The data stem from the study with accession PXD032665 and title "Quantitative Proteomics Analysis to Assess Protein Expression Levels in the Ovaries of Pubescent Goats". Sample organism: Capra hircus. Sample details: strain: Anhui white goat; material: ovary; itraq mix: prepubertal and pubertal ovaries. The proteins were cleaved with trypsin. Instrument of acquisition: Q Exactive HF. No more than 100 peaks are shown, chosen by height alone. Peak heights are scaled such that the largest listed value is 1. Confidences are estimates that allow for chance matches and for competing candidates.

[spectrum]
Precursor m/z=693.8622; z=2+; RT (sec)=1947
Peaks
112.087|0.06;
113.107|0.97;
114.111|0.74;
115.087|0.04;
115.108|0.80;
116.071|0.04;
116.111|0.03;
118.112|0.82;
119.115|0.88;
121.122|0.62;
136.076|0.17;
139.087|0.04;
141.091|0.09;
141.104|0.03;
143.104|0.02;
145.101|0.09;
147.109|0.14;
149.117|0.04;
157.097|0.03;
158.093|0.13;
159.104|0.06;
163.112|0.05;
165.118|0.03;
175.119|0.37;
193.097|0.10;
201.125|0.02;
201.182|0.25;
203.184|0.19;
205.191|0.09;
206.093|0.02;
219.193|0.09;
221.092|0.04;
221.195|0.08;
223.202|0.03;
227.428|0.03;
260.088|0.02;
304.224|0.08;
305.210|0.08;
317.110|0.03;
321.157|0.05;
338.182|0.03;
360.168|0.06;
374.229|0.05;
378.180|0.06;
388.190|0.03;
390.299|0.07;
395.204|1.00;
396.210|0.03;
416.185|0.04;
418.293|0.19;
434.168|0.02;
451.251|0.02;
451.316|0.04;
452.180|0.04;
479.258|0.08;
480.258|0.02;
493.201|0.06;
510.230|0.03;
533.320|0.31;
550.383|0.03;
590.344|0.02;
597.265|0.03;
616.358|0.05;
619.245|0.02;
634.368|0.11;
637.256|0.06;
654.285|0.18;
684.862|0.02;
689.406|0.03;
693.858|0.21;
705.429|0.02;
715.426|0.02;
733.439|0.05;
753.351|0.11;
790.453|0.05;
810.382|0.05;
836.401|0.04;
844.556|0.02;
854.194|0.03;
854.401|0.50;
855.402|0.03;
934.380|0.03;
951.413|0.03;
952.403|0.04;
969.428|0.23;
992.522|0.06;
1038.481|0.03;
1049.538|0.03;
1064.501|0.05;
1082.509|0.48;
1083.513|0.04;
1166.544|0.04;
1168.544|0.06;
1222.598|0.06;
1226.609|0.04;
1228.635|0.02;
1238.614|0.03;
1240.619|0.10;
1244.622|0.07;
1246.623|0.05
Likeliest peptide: (itraq8)-LDTVGSDGYR
Assignment confidence: 0.99
Modifications: an iTRAQ 8-plex tag on the N-terminus | Formula: C52[13C]7H95N16[15N]O21 | Theoretical neutral mass: 1385.7094 Da | Error: +0.3 ppm | Observed mass: 1385.710 Da | Residues whose order the peaks leave open: none
Explained peaks: 112.087 (imm(R-NH3)) | 113.107 (tag reporter) | 114.111 (tag reporter) | 115.108 (tag reporter) | 116.111 (tag reporter) | 118.112 (tag reporter) | 119.115 (tag reporter) | 121.122 (tag reporter) | 136.076 (imm(Y)) | 157.097 (internal-VG) | 158.093 (y1-NH3) | 175.119 (y1) | 193.097 (internal-GY-CO) | 201.125 (internal-TV) | 221.092 (internal-GY) | 260.088 (internal-GSD) | 305.210 (cleaved tag) | 317.110 (internal-GSDG) | 321.157 (y2-NH3) | 338.182 (y2) | 378.180 (y3-NH3) | 390.299 (a1) | 395.204 (y3) | 396.210 (y3 M+1) | 418.293 (b1) | 493.201 (y4-NH3) | 510.230 (y4) | 533.320 (b2) | 597.265 (y5) | 616.358 (b3-H2O) | 634.368 (b3) | 637.256 (y6-NH3) | 654.285 (y6) | 684.862 (precursor-H2O++) | 693.858 (precursor++) | 715.426 (b4-H2O) | 733.439 (b4) | 753.351 (y7) | 790.453 (b5) | 836.401 (y8-H2O) | 854.401 (y8) | 855.402 (y8 M+1) | 951.413 (y9-H2O) | 952.403 (y9-NH3) | 969.428 (y9) | 992.522 (b7) | 1049.538 (b8)